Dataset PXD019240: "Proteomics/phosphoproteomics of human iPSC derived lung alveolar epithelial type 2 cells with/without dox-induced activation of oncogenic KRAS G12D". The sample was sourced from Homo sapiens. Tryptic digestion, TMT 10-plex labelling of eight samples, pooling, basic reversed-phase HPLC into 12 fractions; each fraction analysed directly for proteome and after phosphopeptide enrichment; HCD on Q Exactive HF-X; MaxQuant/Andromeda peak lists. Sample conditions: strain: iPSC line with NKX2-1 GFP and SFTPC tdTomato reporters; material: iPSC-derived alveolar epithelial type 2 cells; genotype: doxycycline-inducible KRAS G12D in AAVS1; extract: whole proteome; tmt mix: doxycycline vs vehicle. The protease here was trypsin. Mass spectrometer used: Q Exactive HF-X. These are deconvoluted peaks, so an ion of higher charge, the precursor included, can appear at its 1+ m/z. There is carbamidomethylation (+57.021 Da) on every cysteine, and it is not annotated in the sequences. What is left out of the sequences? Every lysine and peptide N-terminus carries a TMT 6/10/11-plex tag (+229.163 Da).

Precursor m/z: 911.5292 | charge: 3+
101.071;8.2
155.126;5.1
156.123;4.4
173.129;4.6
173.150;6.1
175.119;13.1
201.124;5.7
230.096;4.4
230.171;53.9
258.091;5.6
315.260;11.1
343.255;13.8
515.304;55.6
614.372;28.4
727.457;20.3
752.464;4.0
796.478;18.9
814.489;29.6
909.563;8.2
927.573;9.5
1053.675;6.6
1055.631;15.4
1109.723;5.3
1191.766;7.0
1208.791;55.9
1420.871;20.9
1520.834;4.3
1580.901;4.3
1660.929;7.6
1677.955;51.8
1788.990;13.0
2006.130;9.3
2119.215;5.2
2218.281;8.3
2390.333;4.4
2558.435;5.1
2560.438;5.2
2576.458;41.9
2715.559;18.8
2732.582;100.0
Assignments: y1 +R = 175.119, y4 +YGK = 752.464, y5 +K = 1109.723, y6 +V = 1208.791, y8 +PD = 1420.871, y9 +C = 1580.901, y10 +P = 1677.955, y13 +SIQ = 2006.130, y14 +I = 2119.215, y15 +V = 2218.281, y17 +GD = 2390.333, b1 +L = 343.255, b3 +GD = 515.304, b4 +V = 614.372, b5 +I = 727.457, b6 +S = 814.489, b7 +I = 927.573, b8 +Q = 1055.631, y6-NH3 = 1191.766, y10-NH3 = 1660.929, y11-NH3 = 1788.990, b6-H2O = 796.478, b7-H2O = 909.563, a1 = 315.260, p = 2732.582, int(IS-CO) = 173.129, int(IS) = 201.124, int(PC-CO) = 230.096, int(PC) = 258.091, imm. Q = 101.071, cleaved tag = 230.171
Peptide call: LGDVISIQPCPDVKYGKR - near certain, 99%
Chemical formula: C114[13C]12H209N28[15N]3O33S; Calculated mass: 2731.5663 Da; Mass error: -0.2 ppm; Backbone bonds with an ion: 13 of 17; Measured neutral mass: 2731.566 Da; Residues whose order the peaks leave open: G2-D3, P11-D12, Y15-K17